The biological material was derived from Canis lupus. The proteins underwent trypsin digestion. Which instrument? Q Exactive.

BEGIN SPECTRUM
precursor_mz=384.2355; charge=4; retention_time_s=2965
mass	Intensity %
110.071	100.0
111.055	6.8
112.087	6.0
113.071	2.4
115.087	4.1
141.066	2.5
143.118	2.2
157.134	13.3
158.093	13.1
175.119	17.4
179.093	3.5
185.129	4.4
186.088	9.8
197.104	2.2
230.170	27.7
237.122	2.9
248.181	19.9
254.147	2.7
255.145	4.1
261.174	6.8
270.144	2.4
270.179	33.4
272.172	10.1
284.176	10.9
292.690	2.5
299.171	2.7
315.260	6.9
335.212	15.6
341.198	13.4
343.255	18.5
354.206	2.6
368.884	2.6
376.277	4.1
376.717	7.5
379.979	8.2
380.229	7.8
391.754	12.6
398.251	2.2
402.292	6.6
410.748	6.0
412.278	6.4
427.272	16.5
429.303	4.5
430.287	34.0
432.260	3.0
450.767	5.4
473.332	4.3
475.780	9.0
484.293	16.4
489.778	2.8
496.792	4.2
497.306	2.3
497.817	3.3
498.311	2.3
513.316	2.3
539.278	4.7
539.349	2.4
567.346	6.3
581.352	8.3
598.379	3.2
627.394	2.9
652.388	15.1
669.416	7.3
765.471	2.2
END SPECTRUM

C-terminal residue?
Arginine [R].

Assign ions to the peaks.
175.12 is y1; 272.17 is y2; 598.38 is y5; 669.42 is y6; 335.21 is y6 2+; 391.75 is y7 2+; 427.27 is y8 2+; 484.29 is y9 2+; 368.88 is y10 3+; 343.26 is b1; 430.29 is b2; 567.35 is b3; 284.18 is b3 2+; 341.20 is b4 2+; 376.72 is b5 2+; 158.09 is y1-NH3; 255.15 is y2-NH3; 581.35 is y5-NH3; 652.39 is y6-NH3; 765.47 is y7-NH3; 475.78 is y9-NH3 2+; 412.28 is b2-H2O; 315.26 is a1; 402.29 is a2; 539.35 is a3; 379.98 is precursor-NH3 4+; 157.13 is internal AI-CO; 185.13 is internal AI; 186.09 is internal NA; 299.17 is internal NAI; 398.25 is internal AGLR; 110.07 is immonium H; 112.09 is immonium R-NH3; 230.17 is whole tag; 380.23 is precursor-NH3 4+ isotope

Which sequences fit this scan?
1. (+229.16)-LSHNAIAGLRPR (99%)

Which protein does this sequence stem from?
Insulin-like growth factor-binding protein complex acid labile subunit (A0A8C0Q5Q6), residues 373 to 384 (other genes whose proteins hold it: 2).

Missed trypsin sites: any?
No missed cleavages.

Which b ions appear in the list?
b1, b2, b3, b4 and b5.